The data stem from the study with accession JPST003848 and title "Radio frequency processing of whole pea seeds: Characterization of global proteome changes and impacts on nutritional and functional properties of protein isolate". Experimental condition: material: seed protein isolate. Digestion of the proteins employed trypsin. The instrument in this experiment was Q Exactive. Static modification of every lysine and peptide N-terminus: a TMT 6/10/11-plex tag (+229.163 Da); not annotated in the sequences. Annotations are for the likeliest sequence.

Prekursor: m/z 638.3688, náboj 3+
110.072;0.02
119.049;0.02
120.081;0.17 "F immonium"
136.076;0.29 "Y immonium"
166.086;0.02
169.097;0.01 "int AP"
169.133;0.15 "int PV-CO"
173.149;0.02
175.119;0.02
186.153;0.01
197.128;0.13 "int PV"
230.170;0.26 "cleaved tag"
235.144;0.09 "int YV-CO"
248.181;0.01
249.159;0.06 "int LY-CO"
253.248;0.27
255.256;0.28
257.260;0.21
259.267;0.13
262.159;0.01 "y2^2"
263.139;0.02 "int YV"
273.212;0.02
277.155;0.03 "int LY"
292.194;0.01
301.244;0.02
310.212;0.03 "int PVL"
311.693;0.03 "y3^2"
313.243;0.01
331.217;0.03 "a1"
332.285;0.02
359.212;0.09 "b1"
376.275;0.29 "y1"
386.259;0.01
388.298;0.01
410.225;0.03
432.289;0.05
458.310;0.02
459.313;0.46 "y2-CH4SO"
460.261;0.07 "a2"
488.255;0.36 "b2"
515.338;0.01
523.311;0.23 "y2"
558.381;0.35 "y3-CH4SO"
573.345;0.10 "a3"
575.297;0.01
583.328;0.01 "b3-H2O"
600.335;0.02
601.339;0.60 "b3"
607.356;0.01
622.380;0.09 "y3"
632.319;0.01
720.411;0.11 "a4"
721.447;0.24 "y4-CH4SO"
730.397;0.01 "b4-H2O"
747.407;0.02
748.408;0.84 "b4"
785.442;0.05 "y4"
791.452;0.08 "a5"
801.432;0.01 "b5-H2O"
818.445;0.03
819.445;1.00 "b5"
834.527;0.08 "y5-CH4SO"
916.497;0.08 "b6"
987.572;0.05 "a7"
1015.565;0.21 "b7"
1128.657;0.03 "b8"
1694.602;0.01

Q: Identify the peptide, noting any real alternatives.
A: EELFAPVLYVM[Oxidation]K
Match probability: 99%
Alternatives: n/a

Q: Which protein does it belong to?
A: Aldehyde dehydrogenase family 7 member A1 (P25795, Pisum sativum), residues 395 to 406; number of other genes with the same peptide: 1.

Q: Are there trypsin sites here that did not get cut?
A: No missed cleavages.

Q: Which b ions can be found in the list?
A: b1, b2, b3, b4, b5, b6, b7 and b8.

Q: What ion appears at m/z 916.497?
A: Assignment for m/z 916.497: b6, i.e. the first 6 residues (EELFAP), charge 1+.